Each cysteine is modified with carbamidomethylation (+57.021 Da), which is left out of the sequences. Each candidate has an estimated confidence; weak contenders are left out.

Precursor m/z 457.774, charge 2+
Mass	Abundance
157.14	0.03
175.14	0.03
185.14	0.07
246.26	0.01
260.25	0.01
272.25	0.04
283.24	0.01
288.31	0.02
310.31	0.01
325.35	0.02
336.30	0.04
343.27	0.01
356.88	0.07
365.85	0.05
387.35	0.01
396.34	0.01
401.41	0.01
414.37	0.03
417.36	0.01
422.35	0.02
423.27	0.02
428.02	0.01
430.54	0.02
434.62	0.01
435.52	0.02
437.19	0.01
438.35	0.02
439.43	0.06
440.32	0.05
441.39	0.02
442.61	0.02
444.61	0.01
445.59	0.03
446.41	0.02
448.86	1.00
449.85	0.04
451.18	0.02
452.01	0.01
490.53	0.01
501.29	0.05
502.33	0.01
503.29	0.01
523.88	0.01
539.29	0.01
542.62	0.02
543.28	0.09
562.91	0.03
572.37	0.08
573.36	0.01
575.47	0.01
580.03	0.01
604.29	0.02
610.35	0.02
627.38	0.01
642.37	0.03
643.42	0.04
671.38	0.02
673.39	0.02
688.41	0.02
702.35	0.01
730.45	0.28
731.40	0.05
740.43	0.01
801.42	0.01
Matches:
1) LASAANVIR (almost certain)
Chemical formula: C39H71N13O12
Backbone bonds with an ion: 6 of 8
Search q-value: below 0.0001
Ions assigned:
* 175.14 = y1
* 185.14 = b2
* 272.25 = b3
* 288.31 = y2
* 325.35 = b4-H2O
* 365.85 = y7++
* 414.37 = b5
* 448.86 = p-H2O++
* 501.29 = y4
* 502.33 = y4 isotope
* 572.37 = y5
* 573.36 = y5 isotope
* 643.42 = y6
* 730.45 = y7
* 731.40 = y7 isotope

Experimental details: The sample material stems from Magallana gigas. Recorded for this sample: material: gill mitochondria; extract: phosphoprotein-enriched mitochondrial proteins. The digestion used trypsin. Fragment tolerance: 0.5 m/z.